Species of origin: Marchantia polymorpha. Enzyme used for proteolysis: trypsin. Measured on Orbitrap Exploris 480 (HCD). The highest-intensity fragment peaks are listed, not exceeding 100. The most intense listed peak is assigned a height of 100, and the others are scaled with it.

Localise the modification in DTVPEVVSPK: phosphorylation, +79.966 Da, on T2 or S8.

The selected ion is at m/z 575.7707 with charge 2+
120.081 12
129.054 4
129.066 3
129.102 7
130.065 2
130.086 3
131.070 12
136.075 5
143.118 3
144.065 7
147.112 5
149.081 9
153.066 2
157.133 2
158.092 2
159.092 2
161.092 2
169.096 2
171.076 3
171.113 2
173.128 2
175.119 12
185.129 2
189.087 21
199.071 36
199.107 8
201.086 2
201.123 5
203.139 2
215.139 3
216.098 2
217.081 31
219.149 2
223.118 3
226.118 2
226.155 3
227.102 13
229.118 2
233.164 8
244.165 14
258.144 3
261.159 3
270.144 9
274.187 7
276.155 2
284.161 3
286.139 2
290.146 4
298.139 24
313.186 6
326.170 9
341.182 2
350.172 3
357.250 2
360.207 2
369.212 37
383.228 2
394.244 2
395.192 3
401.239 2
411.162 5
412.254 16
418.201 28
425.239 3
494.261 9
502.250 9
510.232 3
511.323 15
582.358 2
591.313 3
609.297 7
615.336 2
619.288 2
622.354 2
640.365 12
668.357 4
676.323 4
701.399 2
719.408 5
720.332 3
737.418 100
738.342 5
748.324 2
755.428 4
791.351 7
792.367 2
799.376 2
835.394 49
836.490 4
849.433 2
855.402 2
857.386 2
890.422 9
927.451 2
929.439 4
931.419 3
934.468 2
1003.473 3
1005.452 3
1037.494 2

When tested against b2 at 217.081, y7 2+ at 418.201 and y7 at 835.394, the placement at S8 holds and the placement at T2 does not. The modification resides on S8; written in full, DTVPEVVS(+79.97)PK.

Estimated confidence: 99%
Marked peaks: 147.112 (y1) | 244.165 (y2) | 411.162 (y3) | 510.232 (y4) | 609.297 (y5) | 738.342 (y6) | 835.394 (y7) | 418.201 (y7 2+) | 934.468 (y8) | 217.081 (b2) | 129.102 (y1-H2O) | 130.086 (y1-NH3) | 226.155 (y2-H2O) | 313.186 (y3-H3PO4) | 412.254 (y4-H3PO4) | 511.323 (y5-H3PO4) | 640.365 (y6-H3PO4) | 720.332 (y6-H2O) | 737.418 (y7-H3PO4) | 369.212 (y7-H3PO4 2+) | 836.490 (y8-H3PO4) | 199.071 (b2-H2O) | 298.139 (b3-H2O) | 395.192 (b4-H2O) | 189.087 (a2) | 173.128 (TV-CO internal) | 199.107 (PE-CO internal) | 201.123 (TV internal) | 227.102 (PE internal) | 229.118 (EV internal) | 326.170 (VPE internal) | 425.239 (VPEV internal)